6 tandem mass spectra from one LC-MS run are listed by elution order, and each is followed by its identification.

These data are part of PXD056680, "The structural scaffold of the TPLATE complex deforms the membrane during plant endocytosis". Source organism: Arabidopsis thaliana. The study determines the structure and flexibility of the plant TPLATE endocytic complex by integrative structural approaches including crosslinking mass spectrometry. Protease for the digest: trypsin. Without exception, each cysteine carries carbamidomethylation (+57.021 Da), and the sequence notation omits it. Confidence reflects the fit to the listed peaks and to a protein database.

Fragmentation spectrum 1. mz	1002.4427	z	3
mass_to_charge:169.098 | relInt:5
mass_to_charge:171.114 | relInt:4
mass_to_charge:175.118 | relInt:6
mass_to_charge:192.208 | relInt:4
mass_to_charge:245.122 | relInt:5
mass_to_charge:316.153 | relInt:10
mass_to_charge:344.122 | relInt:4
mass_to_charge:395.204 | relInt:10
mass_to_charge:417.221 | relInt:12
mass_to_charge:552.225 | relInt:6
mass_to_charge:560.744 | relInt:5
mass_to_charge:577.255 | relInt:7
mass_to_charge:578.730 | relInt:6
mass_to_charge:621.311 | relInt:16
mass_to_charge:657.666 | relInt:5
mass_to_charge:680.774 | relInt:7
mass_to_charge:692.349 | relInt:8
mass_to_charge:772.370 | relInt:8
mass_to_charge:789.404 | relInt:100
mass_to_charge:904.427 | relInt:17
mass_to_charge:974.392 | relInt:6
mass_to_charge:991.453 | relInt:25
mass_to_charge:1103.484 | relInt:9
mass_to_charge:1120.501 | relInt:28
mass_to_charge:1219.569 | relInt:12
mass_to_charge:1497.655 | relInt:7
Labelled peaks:
175.118 → y1 +R
417.221 → y3 +QN
621.311 → y5 +GF
692.349 → y6 +A
789.404 → y7 +P
395.204 → y7(2+)
904.427 → y8 +D
991.453 → y9 +S
1120.501 → y10 +E
560.744 → y10(2+)
1219.569 → y11 +V
1497.655 → y13 +DY
171.114 → b2 +VA
772.370 → y7-NH3
1103.484 → y10-NH3
974.392 → b9-NH3
169.098 → internal PA
316.153 → internal SLD
ID: VACNTTNTEESTSLDYVESDPAGFQNR
How sure: 0.90
Molecular formula: C123H189N35O51S; Monoisotopic mass: 3004.2992 Da; Observed mass: 3004.306 Da

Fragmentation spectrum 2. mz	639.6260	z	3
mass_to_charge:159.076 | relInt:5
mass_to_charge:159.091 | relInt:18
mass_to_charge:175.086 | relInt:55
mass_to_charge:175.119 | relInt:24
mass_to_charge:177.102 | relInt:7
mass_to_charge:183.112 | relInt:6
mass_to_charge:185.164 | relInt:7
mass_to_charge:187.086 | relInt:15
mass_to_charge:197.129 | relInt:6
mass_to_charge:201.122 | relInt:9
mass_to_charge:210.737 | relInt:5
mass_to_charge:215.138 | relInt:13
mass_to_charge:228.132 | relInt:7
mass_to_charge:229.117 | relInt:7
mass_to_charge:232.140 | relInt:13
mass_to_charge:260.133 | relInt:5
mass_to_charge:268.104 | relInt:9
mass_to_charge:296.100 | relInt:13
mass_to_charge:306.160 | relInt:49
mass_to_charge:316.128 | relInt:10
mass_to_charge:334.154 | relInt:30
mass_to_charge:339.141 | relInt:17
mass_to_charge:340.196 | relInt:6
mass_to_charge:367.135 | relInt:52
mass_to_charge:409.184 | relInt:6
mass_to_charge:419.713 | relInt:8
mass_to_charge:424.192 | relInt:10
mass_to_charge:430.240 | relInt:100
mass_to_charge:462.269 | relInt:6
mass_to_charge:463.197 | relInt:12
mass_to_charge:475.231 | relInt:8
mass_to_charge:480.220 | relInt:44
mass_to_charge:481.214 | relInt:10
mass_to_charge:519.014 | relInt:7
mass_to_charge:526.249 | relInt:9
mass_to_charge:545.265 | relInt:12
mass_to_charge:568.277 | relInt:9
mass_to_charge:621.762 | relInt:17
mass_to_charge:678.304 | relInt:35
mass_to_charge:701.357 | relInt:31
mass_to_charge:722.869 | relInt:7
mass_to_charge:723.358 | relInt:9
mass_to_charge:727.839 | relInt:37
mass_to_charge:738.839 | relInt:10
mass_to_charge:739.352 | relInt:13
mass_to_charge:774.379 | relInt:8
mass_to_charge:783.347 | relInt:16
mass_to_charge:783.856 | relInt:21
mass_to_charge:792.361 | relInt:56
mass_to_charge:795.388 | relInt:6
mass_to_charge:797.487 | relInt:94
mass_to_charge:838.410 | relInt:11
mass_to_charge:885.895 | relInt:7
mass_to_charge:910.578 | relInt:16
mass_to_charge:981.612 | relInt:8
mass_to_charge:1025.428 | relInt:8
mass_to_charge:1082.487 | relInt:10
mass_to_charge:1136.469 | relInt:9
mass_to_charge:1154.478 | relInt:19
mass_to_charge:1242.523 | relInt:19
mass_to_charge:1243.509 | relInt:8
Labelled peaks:
175.119 → y1 +R
232.140 → y2 +G
430.240 → y4 +PT
545.265 → y5 +D
701.357 → y7 +GV
838.410 → y8 +H
419.713 → y8(2+)
1082.487 → y10 +DE
1242.523 → y11 +C
621.762 → y11(2+)
678.304 → y12(2+) +I
727.839 → y13(2+) +V
792.361 → y14(2+) +E
334.154 → b2 +FW
463.197 → b3 +E
475.231 → y9-H2O(2+)
783.347 → y14-H2O(2+)
306.160 → a2
159.076 → internal TG
201.122 → internal EV-CO
229.117 → internal EV
316.128 → internal WE
409.184 → internal HGVD
159.091 → immonium W
ID: FWEVICDEHGVDPTGR
How sure: 0.99
Molecular formula: C84H121N23O27S; Monoisotopic mass: 1915.8523 Da; Observed mass: 1915.856 Da

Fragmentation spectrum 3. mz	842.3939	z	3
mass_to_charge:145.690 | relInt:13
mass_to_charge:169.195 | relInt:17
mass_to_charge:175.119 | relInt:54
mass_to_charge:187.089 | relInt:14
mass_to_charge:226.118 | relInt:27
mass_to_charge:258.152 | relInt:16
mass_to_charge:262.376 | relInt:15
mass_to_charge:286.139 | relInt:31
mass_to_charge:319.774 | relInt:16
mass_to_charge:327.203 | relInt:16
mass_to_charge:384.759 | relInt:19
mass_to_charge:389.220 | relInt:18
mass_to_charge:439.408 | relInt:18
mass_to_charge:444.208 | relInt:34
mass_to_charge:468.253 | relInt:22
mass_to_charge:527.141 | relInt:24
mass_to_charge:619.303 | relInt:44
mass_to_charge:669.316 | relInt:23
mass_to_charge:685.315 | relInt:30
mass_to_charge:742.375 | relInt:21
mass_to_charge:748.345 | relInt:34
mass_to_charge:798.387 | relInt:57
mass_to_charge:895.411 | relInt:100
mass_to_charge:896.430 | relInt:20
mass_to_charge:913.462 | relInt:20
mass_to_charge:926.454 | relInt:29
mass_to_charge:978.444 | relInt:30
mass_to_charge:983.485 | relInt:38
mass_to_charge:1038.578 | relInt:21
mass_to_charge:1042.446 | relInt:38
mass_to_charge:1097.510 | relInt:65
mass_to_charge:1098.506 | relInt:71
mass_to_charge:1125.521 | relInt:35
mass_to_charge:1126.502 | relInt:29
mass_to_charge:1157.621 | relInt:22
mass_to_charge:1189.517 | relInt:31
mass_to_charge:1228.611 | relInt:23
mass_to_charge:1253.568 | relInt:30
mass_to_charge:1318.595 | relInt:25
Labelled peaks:
175.119 → y1 +R
619.303 → y5
748.345 → y6 +E
895.411 → y7 +F
1042.446 → y8 +M[+15.9949]
1189.517 → y9 +F
444.208 → b4
685.315 → b7 +PSG
798.387 → b8 +I
926.454 → b9 +Q
983.485 → b10 +G
978.444 → y8-CH4SO
1125.521 → y20-H2O(2+)
226.118 → internal PQ
ID: KEADPSGIQGPQQFM[+15.9949]FETEVDR
How sure: 0.99
Molecular formula: C108H165N29O39S; Monoisotopic mass: 2524.1540 Da; Observed mass: 2524.160 Da

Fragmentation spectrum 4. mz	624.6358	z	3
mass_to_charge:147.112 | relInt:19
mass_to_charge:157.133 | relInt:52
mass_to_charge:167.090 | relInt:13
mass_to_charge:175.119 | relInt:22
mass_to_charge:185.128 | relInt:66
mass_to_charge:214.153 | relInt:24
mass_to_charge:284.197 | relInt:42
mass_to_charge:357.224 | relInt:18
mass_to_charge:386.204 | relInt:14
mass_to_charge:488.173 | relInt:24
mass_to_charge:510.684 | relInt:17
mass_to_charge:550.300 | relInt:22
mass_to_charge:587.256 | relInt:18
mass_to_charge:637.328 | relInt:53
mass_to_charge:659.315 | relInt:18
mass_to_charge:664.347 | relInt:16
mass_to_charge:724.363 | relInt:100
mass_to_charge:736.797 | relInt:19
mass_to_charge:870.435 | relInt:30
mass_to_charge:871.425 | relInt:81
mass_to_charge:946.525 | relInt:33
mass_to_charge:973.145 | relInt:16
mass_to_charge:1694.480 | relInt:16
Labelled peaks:
147.112 → y1 +K
550.300 → y4 +FQQ
637.328 → y5 +S
724.363 → y6 +S
871.425 → y7 +F
185.128 → b2 +AL
284.197 → b3 +V
870.435 → b10
386.204 → y3-NH3
736.797 → y14-NH3(2+)
157.133 → a2
ID: ALVVSGNGGDMFSSFQQK
How sure: 0.90
Molecular formula: C81H126N22O27S; Monoisotopic mass: 1870.8883 Da; Observed mass: 1870.886 Da

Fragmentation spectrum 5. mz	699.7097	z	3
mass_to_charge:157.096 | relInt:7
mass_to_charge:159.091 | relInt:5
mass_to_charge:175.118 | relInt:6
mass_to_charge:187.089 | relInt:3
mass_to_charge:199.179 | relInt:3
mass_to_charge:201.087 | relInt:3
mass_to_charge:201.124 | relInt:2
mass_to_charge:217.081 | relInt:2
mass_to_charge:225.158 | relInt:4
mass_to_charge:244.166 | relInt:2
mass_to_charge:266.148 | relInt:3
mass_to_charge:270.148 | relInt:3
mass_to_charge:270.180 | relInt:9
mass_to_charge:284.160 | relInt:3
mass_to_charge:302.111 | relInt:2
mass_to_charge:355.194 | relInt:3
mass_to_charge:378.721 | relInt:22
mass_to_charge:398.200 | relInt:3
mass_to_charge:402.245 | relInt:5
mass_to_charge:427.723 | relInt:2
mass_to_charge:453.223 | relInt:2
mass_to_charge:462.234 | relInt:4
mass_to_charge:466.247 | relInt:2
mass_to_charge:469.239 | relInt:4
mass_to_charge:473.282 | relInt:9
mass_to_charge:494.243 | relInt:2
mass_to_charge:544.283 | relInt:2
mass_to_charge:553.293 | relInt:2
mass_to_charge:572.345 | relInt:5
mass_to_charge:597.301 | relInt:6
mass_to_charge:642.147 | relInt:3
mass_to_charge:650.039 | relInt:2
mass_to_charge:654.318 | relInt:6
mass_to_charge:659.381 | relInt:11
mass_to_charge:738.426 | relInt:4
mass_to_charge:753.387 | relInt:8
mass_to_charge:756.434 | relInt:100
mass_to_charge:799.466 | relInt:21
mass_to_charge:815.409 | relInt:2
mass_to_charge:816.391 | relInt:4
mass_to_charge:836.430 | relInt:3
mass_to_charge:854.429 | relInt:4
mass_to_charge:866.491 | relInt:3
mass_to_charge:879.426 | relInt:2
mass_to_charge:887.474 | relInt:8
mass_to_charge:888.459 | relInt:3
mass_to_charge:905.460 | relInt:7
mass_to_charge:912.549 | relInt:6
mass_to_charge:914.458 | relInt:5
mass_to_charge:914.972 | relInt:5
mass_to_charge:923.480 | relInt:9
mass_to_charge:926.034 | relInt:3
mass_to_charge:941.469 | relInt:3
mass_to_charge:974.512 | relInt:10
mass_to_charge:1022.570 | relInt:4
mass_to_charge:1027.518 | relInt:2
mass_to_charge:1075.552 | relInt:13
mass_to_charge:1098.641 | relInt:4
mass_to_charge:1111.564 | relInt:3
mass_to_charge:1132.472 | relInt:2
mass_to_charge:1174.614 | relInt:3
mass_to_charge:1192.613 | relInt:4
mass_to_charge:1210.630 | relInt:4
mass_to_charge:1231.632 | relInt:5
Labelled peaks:
175.118 → y1 +R
402.245 → y4 +AGV
473.282 → y5 +A
572.345 → y6 +V
659.381 → y7 +S
756.434 → y8 +P
378.721 → y8(2+)
887.474 → y9 +M
974.512 → y10 +S
1075.552 → y11 +T
1174.614 → y12 +V
1231.632 → y13 +G
914.458 → y19(2+)
157.096 → b2 +GV
270.180 → b3 +L
923.480 → b10
1022.570 → b11 +V
1210.630 → b13 +TS
905.460 → y19-H2O(2+)
1192.613 → b13-H2O
201.124 → internal VT
266.148 → internal PSV-H2O
284.160 → internal PSV
355.194 → internal PSVA
398.200 → internal PATQ
469.239 → internal PATQA
597.301 → internal PATQAQ
ID: GVLPATQAQGVTSMPSVAAGVR
How sure: 0.99
Molecular formula: C89H153N27O29S; Monoisotopic mass: 2096.1048 Da; Observed mass: 2096.107 Da

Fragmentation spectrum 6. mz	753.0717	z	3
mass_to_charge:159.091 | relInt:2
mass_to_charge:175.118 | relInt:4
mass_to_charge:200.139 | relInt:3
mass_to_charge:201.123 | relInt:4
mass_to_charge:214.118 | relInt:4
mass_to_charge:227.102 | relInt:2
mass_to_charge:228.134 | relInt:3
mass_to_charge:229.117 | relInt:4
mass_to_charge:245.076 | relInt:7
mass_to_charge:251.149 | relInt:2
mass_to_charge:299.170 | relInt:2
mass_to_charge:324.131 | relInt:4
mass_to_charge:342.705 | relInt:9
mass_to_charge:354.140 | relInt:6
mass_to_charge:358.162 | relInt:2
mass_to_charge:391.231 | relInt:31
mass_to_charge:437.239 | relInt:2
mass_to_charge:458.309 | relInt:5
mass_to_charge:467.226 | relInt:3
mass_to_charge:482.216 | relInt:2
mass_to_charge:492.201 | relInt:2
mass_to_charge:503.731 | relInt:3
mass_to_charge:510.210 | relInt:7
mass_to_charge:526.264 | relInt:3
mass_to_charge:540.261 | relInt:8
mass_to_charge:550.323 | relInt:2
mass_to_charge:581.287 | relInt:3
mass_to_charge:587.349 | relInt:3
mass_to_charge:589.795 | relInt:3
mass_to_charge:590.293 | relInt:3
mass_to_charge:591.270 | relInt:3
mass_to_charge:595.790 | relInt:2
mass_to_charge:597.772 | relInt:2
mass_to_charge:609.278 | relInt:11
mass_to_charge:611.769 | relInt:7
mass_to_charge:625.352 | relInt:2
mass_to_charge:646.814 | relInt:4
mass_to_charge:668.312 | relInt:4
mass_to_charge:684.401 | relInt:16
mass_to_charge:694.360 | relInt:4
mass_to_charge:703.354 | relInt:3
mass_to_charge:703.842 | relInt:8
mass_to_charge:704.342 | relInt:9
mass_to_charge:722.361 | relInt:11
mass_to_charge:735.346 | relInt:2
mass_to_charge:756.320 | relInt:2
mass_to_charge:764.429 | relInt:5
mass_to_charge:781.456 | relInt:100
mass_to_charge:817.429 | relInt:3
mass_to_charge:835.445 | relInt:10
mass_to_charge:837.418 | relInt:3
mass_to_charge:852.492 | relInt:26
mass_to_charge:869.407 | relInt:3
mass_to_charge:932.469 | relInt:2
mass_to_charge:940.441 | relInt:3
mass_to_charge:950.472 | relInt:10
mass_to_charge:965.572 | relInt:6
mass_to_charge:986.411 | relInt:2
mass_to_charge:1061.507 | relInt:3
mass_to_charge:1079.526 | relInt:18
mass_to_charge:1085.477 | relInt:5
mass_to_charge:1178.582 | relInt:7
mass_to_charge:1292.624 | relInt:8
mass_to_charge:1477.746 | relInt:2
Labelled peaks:
175.118 → y1 +R
458.309 → y4 +ILG
587.349 → y5 +E
684.401 → y6 +P
342.705 → y6(2+)
781.456 → y7 +P
391.231 → y7(2+)
852.492 → y8 +A
965.572 → y9 +L
324.131 → b3 +EGH
510.210 → b4 +W
609.278 → b5 +V
722.361 → b6 +L
835.445 → b7 +L
950.472 → b8 +D
540.261 → b9(2+) +E
1178.582 → b10 +V
589.795 → b10(2+)
1292.624 → b11 +N
646.814 → b11(2+)
703.354 → b12(2+) +L
764.429 → y7-NH3
492.201 → b4-H2O
591.270 → b5-H2O
817.429 → b7-H2O
932.469 → b8-H2O
1061.507 → b9-H2O
482.216 → a4
200.139 → internal NL-CO
201.123 → internal LD-CO
214.118 → internal VN
227.102 → internal PE
228.134 → internal NL
229.117 → internal LD
245.076 → internal DE
299.170 → internal NLA
358.162 → internal LDE
437.239 → internal PPEI
550.323 → internal PPEIL
159.091 → immonium W
590.293 → b10(2+) isotope
ID: EGHWVLLDEVNLAPPEILGR
How sure: 0.99
Molecular formula: C103H161N27O30; Monoisotopic mass: 2256.1903 Da; Observed mass: 2256.193 Da